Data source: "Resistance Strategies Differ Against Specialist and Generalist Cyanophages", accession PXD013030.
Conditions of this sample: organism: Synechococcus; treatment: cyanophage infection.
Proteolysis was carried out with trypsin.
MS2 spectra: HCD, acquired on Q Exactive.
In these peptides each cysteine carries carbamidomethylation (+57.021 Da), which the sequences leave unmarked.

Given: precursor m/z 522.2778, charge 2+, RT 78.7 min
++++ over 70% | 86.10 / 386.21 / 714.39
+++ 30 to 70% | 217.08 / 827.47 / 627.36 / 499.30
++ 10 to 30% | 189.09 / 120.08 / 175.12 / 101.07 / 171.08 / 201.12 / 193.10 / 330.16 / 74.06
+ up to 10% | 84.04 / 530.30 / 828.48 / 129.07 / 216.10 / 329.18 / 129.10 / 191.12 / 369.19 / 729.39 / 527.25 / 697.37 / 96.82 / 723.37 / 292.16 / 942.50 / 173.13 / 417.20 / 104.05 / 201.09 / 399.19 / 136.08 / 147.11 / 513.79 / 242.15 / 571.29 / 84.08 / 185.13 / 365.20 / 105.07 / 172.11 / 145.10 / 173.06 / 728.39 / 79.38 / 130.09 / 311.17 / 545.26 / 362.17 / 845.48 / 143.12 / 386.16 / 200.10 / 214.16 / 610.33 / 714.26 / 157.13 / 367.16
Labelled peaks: y1 +R at 175.12; y3 +PN at 386.21; y4 +I at 499.30; y5 +Q at 627.36; y6 +S at 714.39; y7 +L at 827.47; y8 +D at 942.50; b2 +TD at 217.08; b3 +L at 330.16; b4 +S at 417.20; b5 +Q at 545.26; y3-17 at 369.19; y5-17 at 610.33; y6-17 at 697.37; b4-18 at 399.19; b5-18 at 527.25; a1 at 74.06; a2 at 189.09; internal LS-28 at 173.13; internal LS at 201.12; internal QI-28 at 214.16; internal SQ at 216.10; internal QI at 242.15; internal LSQ-18 at 311.17; internal LSQ at 329.18; imm. Q-17 at 84.04; imm. L/I at 86.10; imm. Q at 101.07
Best match: TDLSQIPNR (firm, 99%)
Mods: none | Theoretical neutral mass: 1042.5407 Da | Mass error: +0.3 ppm | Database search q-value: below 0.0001 | Neutral mass: 1042.541 Da